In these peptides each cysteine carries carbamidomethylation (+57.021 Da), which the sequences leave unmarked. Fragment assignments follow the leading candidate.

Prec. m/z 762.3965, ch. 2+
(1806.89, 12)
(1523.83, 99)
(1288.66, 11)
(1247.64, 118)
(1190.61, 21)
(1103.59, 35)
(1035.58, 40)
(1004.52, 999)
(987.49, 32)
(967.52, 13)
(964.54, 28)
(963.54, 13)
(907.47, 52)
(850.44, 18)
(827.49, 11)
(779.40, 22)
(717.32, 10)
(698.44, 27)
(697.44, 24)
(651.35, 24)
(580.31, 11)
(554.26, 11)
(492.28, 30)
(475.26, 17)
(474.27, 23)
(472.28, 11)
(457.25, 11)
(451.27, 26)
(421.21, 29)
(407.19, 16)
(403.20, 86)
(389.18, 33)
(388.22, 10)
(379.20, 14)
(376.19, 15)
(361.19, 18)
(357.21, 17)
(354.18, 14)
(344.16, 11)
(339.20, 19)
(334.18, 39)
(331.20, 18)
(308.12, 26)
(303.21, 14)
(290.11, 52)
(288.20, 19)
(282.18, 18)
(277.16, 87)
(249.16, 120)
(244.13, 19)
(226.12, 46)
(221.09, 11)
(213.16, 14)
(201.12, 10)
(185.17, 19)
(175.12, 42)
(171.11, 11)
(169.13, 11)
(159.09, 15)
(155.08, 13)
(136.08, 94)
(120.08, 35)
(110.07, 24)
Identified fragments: 136.08 imm(Y), 155.08 PG internal, 175.12 y1, 221.09 YG internal, 226.12 PGA internal, 244.13 GSV internal, 249.16 a2, 277.16 b2, 288.20 y2, 290.11 YGS-18 internal, 308.12 YGS internal, 334.18 b3, 354.18 PGAQ internal, 403.20 b4-18, 407.19 YGSV internal, 421.21 b4, 451.27 y3, 554.26 PGAQAE internal, 580.31 y4, 651.35 y5, 779.40 y6, 850.44 y7, 907.47 y8, 987.49 y9-17, 1004.52 y9, 1103.59 y10, 1190.61 y11, 1247.64 y12
Shortlist:
#1 LYGSVPGAQAEYLR - 99%
PTMs: none | Calculated mass: 1522.7780 Da | Precursor error: +0.3 ppm | Explained intensity: 75% | Backbone bonds with an ion: 12 of 13 | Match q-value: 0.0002 | Protein match: Formaldehyde dismutase (fdm1, A0ABY3YVS7) | Residues: 124-137 | Taxon: Streptomyces rimosus | Neutral mass: 1522.778 Da

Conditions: The sample material stems from Streptomyces rimosus subsp. rimosus. Sample details: material: cells. The enzyme used for digestion was trypsin. Note that the instrument was Q Exactive HF. Fragment m/z values are singly charged equivalents where a charge could be assigned, and as recorded otherwise.